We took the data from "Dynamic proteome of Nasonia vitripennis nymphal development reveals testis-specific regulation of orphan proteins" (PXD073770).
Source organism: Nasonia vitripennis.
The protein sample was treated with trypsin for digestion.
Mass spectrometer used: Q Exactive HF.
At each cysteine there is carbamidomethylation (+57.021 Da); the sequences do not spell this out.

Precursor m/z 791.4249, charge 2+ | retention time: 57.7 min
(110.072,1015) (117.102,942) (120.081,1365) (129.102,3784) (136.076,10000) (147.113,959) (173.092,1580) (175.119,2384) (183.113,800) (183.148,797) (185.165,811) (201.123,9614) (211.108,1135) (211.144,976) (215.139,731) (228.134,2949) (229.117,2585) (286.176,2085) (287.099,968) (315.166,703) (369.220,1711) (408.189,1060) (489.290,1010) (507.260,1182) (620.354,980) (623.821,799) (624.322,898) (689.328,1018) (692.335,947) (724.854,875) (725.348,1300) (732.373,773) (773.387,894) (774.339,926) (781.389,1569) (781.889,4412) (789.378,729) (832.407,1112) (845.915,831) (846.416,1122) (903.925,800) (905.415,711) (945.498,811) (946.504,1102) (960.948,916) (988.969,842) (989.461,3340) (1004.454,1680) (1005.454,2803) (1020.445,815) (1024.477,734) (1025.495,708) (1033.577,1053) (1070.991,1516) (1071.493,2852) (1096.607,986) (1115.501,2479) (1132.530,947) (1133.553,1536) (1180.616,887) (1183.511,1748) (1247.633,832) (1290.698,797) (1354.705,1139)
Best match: VQSSFGTAAIIVM(ox)NK
Reliability: 90%
Lower-ranked matches: -
Mods: oxidation on M13
Monoisotopic mass: 1580.8232 Da
Precursor error: +7.6 ppm
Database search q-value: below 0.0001
Protein: NADH dehydrogenase [ubiquinone] flavoprotein 1, mitochondrial (100122492, A0A7M6UM57)
Location: 355-369
Precursor neutral mass: 1580.835 Da
Order taken from the database: V1-Q2, S4-F5, G6-I11, M13-N14
Assigned peaks:
120.081 → imm(F)
129.102 → y1-H2O+
147.113 → y1+
211.108 → b2-NH3+
228.134 → b2+
315.166 → b3+
408.189 → y3+
507.260 → y4+
689.328 → b7-H2O+
1033.577 → y10+
1290.698 → y13-CH4SO+
1354.705 → y13+